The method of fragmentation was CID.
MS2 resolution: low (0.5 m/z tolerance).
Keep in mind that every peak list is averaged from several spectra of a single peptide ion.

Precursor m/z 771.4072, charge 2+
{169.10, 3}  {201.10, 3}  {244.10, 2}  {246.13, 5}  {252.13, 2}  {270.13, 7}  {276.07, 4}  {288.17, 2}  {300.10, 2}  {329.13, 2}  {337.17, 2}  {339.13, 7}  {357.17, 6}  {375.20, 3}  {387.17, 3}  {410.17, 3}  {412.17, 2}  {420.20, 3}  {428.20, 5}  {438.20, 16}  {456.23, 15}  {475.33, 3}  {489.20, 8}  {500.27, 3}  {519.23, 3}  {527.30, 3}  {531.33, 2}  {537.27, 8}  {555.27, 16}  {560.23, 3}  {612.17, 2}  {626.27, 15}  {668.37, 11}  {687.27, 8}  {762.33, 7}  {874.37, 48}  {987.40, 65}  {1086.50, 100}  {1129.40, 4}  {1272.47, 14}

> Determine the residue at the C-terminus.
Arginine [R].

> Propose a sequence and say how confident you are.
PATSVVITFHNEAR
Assignment confidence: very high
Could also be: none

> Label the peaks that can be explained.
169.10 (b2); 246.13 (y2); 252.13 (b3-H2O); 270.13 (b3); 329.13 (a4); 339.13 (b4-H2O); 375.20 (y3); 428.20 (a5); 438.20 (b5-H2O); 456.23 (b5); 489.20 (y4); 527.30 (a6); 537.27 (b6-H2O); 555.27 (b6); 626.27 (y5); 668.37 (b7); 687.27 (y12^2); 762.33 (parent-H2O^2); 874.37 (y7); 987.40 (y8); 1086.50 (y9); 1272.47 (y11)

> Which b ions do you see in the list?
b2, b3, b5, b6 and b7.

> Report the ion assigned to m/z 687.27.
The annotation at m/z 687.27 is y12^2, which stands for the last 12 residues (TSVVITFHNEAR), charge 2+.

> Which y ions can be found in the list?
y2, y3, y4, y5, y7, y8, y9, y11 and y12.

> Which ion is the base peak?
Peak at m/z 1086.50, assigned y9: the last 9 residues (VITFHNEAR), charge 1+.